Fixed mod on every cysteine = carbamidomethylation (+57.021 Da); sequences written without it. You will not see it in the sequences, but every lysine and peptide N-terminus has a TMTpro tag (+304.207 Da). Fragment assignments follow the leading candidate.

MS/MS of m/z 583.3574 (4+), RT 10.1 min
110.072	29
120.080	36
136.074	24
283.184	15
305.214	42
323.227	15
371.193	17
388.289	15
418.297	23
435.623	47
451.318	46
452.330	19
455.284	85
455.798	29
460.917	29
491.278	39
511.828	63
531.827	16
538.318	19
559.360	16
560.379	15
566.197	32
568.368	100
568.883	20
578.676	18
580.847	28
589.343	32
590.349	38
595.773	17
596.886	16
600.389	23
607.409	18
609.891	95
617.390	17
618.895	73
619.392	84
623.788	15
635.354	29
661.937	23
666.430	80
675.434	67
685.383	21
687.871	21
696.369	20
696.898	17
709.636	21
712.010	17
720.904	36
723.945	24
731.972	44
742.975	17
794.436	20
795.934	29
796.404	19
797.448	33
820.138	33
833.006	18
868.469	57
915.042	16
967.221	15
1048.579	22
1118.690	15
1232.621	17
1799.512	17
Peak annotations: 451.32 [y_1 +K] | 283.18 [y_2++ +N] | 868.47 [y_5 +N[+0.9840]ST] | 491.28 [y_6++ +L] | 797.45 [y_12++] | 455.28 [b_3++ +KGD] | 511.83 [b_4++ +I] | 568.37 [b_5++ +L] | 618.90 [b_6++ +T] | 675.43 [b_7++ +L] | 731.97 [b_8++ +L] | 833.01 [b_10++ +N[+0.9840]S] | 589.34 [y_8-H2O++] | 1118.69 [b_5-NH3] | 559.36 [b_5-H2O++] | 609.89 [b_6-H2O++] | 666.43 [b_7-H2O++] | 305.21 [whole tag] | 619.39 [b_6++ 13C]
Proposed sequence: KGDILTLLN[+0.9840]STNK (0.75); or KGDILTLLNSTN[+0.9840]K (0.20)
Organism: Homo sapiens
Neutral mass: 2329.400 Da

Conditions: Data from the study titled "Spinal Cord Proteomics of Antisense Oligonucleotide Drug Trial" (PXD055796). Species of origin: Homo sapiens. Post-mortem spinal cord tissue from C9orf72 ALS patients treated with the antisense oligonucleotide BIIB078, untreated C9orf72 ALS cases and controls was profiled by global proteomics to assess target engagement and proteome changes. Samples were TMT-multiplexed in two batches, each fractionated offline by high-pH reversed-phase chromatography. Sample details: run type: fraction series; material: spinal cord tissue; extract: high-pH reversed-phase peptide fraction; fraction: 25. enzyme=trypsin. Tandem mass spectra were obtained on Orbitrap Astral by means of HCD fragmentation.